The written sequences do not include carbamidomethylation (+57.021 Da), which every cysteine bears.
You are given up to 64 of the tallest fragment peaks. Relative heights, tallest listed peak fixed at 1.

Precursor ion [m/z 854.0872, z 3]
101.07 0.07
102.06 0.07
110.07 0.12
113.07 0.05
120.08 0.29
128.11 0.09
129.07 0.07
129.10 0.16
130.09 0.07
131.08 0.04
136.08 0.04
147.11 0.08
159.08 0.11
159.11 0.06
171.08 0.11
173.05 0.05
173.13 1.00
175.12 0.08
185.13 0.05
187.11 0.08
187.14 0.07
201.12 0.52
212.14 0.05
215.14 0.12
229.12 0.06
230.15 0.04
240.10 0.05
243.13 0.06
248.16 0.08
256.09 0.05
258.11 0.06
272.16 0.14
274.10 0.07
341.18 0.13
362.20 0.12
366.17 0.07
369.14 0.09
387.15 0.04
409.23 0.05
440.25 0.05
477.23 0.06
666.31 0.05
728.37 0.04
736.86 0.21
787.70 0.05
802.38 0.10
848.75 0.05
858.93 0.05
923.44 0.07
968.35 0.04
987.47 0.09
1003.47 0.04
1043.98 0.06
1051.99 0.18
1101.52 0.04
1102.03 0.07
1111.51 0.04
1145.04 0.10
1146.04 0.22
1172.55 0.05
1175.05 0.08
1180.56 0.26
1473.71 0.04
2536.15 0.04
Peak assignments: imm. Q (101.07); imm. E (102.06); y1-H2O (129.10); y1-NH3 (130.09); int. AS-CO (131.08); y1 (147.11); int. AS (159.08); int. SV-CO (159.11); a2 (173.13); int. IA (185.13); int. SV (187.11); b2 (201.12); int. EI-CO (215.14); int. VE (229.12); y2-H2O (230.15); int. EQ-H2O (240.10); int. EI (243.13); y2 (248.16); int. EQ (258.11); b3 (272.16); b4-H2O (341.18); y3 (362.20); int. EQE-H2O (369.14); int. EQE (387.15); b5-H2O (440.25); y4 (477.23); y12++ (736.86); y13++ (802.38); y14++ (858.93); y15++ (923.44); y16++ (987.47); y17++ (1051.99); y19++ (1145.04); y20++ (1180.56)
Ranking:
1. SIASVEQEIMPERELEEIDNTK (confidence 0.99)
Mods: none; Calculated mass: 2559.2374 Da; Error: +0.9 ppm; Share of listed intensity explained: 67%; Neutral mass: 2559.240 Da

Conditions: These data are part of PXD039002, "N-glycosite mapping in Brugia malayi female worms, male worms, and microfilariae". The biological material was derived from Brugia malayi. Sample details: material: whole worms; time: adult male; treatment: PNGase F deglycosylation in 18O water; extract: total tryptic peptides (no enrichment). Digested with trypsin. Instrument: Q Exactive.